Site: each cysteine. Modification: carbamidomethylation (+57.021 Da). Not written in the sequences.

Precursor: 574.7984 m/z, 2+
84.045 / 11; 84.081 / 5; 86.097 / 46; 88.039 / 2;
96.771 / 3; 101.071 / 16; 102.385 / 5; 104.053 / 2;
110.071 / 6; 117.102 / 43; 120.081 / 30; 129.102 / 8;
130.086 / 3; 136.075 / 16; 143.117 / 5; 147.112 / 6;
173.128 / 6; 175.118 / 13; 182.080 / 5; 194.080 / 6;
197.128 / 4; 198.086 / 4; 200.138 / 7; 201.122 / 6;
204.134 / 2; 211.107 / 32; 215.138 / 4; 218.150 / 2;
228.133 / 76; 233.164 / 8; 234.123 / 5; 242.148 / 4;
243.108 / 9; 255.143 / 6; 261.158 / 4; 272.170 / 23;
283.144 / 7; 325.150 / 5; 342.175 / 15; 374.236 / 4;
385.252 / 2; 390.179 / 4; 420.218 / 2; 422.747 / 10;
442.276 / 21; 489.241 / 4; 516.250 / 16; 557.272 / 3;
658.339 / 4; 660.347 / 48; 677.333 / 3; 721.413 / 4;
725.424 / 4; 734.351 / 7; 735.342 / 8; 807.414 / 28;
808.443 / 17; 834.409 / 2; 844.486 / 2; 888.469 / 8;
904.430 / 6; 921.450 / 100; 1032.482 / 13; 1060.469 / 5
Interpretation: VQNFSMGLPR 99%
Chemical formula: C50H81N15O14S | Error: +1.2 ppm | Share of listed intensity explained: 65% | Bonds covered: 7 of 9 | Stretches of unproven order: V1-Q2, S5-M6
Annotation: 175.12 -> y1+ +R; 272.17 -> y2+ +P; 385.25 -> y3+ +L; 442.28 -> y4+ +G; 660.35 -> y6+ +SM; 807.41 -> y7+ +F; 921.45 -> y8+ +N; 228.13 -> b2+ +VQ; 342.18 -> b3+ +N; 489.24 -> b4+ +F; 255.14 -> y2-NH3+; 904.43 -> y8-NH3+; 1032.48 -> y9-NH3+; 211.11 -> b2-NH3+; 325.15 -> b3-NH3+; 200.14 -> a2+; 243.11 -> QN internal; 84.05 -> Imm-Q-NH3; 86.10 -> Imm-L/I; 101.07 -> Imm-Q; 104.05 -> Imm-M; 120.08 -> Imm-F

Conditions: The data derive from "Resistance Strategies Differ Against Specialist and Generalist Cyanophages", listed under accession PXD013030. The sample: organism: Synechococcus; treatment: cyanophage infection. Protein cleavage by trypsin. These are HCD spectra acquired on Q Exactive.